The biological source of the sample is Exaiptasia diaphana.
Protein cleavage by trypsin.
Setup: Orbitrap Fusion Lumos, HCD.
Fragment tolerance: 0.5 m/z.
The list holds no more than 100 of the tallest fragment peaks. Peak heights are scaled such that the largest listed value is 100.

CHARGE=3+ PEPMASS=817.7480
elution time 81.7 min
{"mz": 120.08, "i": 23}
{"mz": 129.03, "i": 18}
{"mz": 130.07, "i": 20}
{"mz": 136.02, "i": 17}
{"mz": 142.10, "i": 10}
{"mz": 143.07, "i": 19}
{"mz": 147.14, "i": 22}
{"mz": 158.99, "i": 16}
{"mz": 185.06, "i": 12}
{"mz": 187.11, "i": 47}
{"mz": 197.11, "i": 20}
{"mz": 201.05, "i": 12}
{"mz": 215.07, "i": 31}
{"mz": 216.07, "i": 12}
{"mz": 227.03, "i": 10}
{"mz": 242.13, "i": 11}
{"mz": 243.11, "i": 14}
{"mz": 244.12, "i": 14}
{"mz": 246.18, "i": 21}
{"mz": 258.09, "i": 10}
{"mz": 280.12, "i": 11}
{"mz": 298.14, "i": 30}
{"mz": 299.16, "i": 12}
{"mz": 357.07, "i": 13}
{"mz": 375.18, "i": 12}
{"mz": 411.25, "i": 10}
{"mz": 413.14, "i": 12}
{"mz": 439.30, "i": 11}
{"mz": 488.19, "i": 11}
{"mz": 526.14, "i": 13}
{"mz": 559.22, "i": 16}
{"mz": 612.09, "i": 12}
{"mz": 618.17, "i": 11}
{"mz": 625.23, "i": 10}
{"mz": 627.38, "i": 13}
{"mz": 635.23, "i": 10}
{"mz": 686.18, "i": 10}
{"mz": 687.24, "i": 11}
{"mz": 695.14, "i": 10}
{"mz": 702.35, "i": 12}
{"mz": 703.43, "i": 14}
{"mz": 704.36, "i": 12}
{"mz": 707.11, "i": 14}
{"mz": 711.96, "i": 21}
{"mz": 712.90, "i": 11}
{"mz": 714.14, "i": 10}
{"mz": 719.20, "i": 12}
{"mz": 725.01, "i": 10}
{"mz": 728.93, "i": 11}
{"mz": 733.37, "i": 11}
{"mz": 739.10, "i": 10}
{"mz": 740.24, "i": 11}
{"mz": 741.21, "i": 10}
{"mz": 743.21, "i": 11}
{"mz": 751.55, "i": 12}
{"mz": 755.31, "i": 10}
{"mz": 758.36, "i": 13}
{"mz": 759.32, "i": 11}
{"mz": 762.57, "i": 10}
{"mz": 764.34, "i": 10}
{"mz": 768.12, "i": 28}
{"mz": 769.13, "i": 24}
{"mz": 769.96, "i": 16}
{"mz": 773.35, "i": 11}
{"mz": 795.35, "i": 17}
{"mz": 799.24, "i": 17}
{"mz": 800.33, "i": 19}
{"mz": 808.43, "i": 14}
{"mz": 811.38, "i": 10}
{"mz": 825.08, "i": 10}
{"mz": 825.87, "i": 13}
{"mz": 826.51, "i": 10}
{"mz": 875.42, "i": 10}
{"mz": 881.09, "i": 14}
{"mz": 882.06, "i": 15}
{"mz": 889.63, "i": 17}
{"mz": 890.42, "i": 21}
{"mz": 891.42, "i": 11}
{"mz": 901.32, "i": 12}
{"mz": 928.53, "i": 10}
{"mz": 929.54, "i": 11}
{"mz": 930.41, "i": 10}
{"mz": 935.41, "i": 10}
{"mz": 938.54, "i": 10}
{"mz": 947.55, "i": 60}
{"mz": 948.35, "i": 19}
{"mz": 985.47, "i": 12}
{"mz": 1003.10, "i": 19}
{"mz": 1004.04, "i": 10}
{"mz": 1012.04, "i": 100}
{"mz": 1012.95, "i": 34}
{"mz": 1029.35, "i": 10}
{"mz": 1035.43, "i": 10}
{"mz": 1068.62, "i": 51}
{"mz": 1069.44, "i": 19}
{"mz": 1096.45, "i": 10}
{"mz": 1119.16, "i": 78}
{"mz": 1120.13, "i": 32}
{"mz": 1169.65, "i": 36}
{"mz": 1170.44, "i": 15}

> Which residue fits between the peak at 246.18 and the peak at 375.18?
The spacing comes out at 129.00. That corresponds to glutamate (E), residue mass 129.04.

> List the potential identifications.
ITTLEDQIDSYREEAQALEVK (99%)

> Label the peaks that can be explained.
  1012.04 y17++
  1119.16 y19++
  947.55 y16++
  1068.62 y18++
  187.11 a2
  1169.65 y20++
  215.07 b2
  298.14 b3-H2O
  147.14 y1
  711.96 y12++
  246.18 y2
  197.11 b2-H2O
  136.02 imm. Y
  559.22 y5 or b10++
  758.36 y7
  825.87 y14++
  375.18 y3
  488.19 y4
  687.24 y6
  411.25 b4-H2O

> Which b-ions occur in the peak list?
b2.

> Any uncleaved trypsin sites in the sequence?
The count is 1, after R12.

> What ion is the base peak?
m/z 1012.04 is y17++: the last 17 residues (EDQIDSYREEAQALEVK), charge 2+.

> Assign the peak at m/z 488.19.
That's y4 at m/z 488.19, in other words the last 4 residues (LEVK), charge 1+.